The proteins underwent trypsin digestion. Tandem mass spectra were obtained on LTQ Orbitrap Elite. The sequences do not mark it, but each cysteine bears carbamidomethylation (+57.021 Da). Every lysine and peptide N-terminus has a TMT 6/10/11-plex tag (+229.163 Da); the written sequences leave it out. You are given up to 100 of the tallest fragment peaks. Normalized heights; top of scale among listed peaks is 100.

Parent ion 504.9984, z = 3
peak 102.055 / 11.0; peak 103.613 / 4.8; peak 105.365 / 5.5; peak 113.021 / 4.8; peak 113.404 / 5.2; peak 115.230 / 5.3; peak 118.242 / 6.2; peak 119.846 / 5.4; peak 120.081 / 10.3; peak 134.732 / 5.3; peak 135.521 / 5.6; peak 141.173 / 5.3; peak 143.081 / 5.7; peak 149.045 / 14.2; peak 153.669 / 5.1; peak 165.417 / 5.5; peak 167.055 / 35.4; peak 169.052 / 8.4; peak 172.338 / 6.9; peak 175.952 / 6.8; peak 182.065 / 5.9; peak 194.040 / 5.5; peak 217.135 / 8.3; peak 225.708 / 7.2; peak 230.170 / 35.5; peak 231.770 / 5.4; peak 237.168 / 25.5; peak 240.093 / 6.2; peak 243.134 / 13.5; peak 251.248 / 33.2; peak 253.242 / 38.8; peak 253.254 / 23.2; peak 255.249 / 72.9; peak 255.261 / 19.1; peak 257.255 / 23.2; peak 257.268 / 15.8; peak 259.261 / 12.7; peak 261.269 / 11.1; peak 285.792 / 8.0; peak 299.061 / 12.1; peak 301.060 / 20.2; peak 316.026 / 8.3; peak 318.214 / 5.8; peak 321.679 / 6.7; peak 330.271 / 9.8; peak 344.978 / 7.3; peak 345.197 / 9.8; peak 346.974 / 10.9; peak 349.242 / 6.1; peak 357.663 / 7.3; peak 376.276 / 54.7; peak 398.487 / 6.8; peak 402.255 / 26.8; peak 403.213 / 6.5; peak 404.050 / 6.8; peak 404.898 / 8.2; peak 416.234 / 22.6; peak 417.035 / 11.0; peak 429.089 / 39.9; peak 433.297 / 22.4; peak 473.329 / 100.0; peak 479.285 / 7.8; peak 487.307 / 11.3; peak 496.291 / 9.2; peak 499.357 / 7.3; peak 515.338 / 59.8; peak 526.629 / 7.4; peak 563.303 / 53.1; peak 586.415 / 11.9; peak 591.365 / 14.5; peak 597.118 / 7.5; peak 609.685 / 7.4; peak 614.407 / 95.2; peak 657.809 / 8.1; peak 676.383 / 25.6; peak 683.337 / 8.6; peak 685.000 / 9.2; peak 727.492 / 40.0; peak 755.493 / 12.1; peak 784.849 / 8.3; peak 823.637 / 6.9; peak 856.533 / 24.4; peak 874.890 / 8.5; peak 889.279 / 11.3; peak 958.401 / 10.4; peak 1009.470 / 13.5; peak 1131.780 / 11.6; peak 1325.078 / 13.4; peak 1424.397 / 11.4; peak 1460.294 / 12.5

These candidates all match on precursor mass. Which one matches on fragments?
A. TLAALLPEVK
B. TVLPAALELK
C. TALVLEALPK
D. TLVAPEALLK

C
b and y ions that find a matching peak: 2 for A, 1 for B, 9 for C and 2 for D.

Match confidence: confident
What each peak is:
imm. E	102.055
whole tag	230.170
y2^2	237.168
y1	376.276
b2	402.255
y2	473.329
b3	515.338
y3	586.415
b4	614.407
b5	727.492
b6	856.533